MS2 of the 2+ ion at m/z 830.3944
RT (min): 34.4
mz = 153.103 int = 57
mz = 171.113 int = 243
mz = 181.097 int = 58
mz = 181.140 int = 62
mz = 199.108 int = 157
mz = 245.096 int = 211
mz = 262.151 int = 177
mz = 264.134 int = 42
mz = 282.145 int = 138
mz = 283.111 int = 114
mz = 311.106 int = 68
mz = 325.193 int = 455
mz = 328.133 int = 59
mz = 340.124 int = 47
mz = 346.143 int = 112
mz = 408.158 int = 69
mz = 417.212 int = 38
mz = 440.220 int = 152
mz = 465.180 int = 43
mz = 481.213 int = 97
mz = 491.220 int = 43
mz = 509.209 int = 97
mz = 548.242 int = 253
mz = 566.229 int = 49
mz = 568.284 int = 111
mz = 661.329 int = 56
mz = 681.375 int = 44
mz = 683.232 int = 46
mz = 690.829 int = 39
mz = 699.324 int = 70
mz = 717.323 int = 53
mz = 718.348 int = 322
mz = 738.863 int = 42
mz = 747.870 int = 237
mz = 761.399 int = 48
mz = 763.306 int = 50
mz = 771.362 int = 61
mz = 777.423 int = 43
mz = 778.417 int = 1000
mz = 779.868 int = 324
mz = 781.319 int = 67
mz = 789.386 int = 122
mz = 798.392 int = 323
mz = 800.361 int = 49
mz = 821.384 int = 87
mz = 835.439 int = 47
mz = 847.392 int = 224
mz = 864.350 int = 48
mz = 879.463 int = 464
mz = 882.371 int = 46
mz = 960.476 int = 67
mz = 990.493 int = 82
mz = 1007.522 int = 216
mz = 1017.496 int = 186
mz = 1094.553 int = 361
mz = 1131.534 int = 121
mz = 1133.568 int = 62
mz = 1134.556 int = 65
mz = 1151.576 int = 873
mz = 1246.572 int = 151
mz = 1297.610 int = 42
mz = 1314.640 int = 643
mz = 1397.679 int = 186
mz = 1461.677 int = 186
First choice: TPM[Oxidation]YGSQTPLQDGSR[Label:13C(6)]
Reliability: very strong, 99%
Competing matches: -
Mods: oxidation on M3 and a heavy SILAC label on R15; Formula: C62[13C]6H108N20O26S; Precursor mass error: +4.6 ppm; Share of listed intensity explained: 77%; Bonds covered: 12 of 14; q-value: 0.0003; Source protein: Transcription elongation factor SPT5 (SUPT5H, O00267)
Peak identities:
171.113,a2
181.097,b2-18
181.140,y1
199.108,b2
245.096,internal PM[Oxidation]
282.145,b3-64
283.111,internal M[Oxidation]Y-28
311.106,internal M[Oxidation]Y
325.193,y3
328.133,b3-18
346.143,b3
408.158,internal PM[Oxidation]Y
440.220,y4
465.180,internal PM[Oxidation]YG
481.213,a4
509.209,b4
566.229,b5
568.284,y5
717.323,b7-64
747.870,y14-64^2
763.306,b7-18
771.362,y14-17^2
778.417,y7
779.868,y14^2
781.319,b7
798.392,precursor-64^2
821.384,precursor-18^2
864.350,b8-18
879.463,y8
882.371,b8
990.493,y9-17
1007.522,y9
1094.553,y10
1133.568,y11-18
1134.556,y11-17
1151.576,y11
1297.610,y12-17
1314.640,y12
1397.679,y13-64
1461.677,y13

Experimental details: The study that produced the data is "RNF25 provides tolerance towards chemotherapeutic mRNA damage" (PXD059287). Derived from Homo sapiens. Sample details: strain: HAP1; material: cells; dose: 5 µM; time: 4 hours; extract: diGly (ubiquitin remnant) peptide enrichment. Protease used: trypsin. Spectra from Q Exactive Plus, fragmentation method HCD.